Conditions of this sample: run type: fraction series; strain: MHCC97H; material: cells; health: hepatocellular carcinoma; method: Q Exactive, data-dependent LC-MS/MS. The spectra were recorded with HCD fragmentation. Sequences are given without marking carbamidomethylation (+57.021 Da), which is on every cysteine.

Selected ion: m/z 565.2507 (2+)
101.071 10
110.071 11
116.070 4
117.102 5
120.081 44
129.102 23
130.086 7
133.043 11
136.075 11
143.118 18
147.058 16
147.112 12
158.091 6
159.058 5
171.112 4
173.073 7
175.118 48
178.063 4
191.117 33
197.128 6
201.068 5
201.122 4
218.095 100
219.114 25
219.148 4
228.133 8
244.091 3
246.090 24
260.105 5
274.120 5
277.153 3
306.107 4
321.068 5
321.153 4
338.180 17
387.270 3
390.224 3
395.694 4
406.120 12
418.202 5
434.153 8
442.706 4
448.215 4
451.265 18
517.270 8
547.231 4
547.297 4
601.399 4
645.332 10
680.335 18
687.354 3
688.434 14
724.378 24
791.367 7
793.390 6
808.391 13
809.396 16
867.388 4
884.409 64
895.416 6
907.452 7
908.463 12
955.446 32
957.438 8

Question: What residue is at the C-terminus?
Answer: Arginine, written R.

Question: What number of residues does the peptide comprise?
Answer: Its length is 8 residues.

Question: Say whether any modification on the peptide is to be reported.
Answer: Yes, the following: carbamylation on the N-terminus.

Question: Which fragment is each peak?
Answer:
175.118 → y1
338.180 → y2
451.265 → y3
724.378 → y5
884.409 → y6
442.706 → y6^2
955.446 → y7
246.090 → b2
406.120 → b3
158.091 → y1-17
321.153 → y2-17
867.388 → y6-17
147.058 → a1
218.095 → a2
274.120 → internal-CL
277.153 → internal-LY
321.068 → internal-CC
434.153 → internal-CCL
547.231 → internal-CCLL
133.043 → Imm-C(cam)
136.075 → Imm-Y

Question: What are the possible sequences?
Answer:
* (+43.01)-MACCLLYR (99%)

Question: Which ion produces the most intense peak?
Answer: At m/z 218.095: a2, corresponding to the first 2 residues (MA), charge 1+, minus CO.

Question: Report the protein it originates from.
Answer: Tubulin alpha chain-like 3 (TUBAL3, A6NHL2), residues 320 to 327 (shared; other genes: 4).